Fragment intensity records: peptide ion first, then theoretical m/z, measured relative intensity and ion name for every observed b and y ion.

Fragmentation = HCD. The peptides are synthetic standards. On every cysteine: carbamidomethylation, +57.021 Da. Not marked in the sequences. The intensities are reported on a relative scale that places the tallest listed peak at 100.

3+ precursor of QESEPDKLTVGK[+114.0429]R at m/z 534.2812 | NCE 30
175.119 4 y1
209.132 1 y2++
237.643 1 y3++
258.108 7 b2
287.177 5 y4++
337.701 3 y5++
345.140 1 b3
394.243 3 y6++
417.257 6 y2
458.290 11 y7++
474.183 2 b4
474.278 54 y3
515.804 3 y8++
564.330 100 y9++
573.347 44 y4
628.852 3 y10++
672.367 44 y11++
674.394 65 y5
686.263 2 b6
736.889 12 y12++
787.478 21 y6
915.573 2 y7
1030.600 2 y8
1127.653 2 y9

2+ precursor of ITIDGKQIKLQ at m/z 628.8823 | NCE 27
147.076 7 y1
215.139 20 b2
260.160 10 y2
388.255 7 y3
407.761 1 y7++
443.250 5 b4
465.274 2 y8++
499.306 6 b9++
501.340 1 y4
521.816 18 y9++
555.848 19 b10++
572.340 17 y10++
628.366 20 b6
629.398 100 y5
756.425 4 b7
814.515 7 y7
869.509 12 b8
929.541 12 y8
997.604 10 b9
1042.625 11 y9
1143.673 2 y10

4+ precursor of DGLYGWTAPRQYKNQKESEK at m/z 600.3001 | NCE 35
147.113 84 y1
173.056 31 b2
276.155 4 y2
286.140 61 b3
363.187 24 y3
431.717 6 y7++
492.230 16 y4
495.764 4 y8++
512.271 12 y12+++
535.950 4 y13+++
569.632 20 y14+++
577.296 2 y9++
620.325 18 y5
631.659 31 y15+++
650.666 63 y16+++
705.020 47 y17+++
719.376 8 y11++
767.902 55 y12++
803.421 49 y13++
853.945 100 y14++
862.427 14 y7
946.984 14 y15++
975.495 45 y16++

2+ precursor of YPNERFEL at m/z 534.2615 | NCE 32
132.102 8 y1
261.123 7 b2
452.730 100 y7++
468.714 5 b7++
504.209 1 b4
564.314 8 y4
660.310 2 b5
693.357 17 y5
807.400 86 y6
904.452 69 y7
936.421 3 b7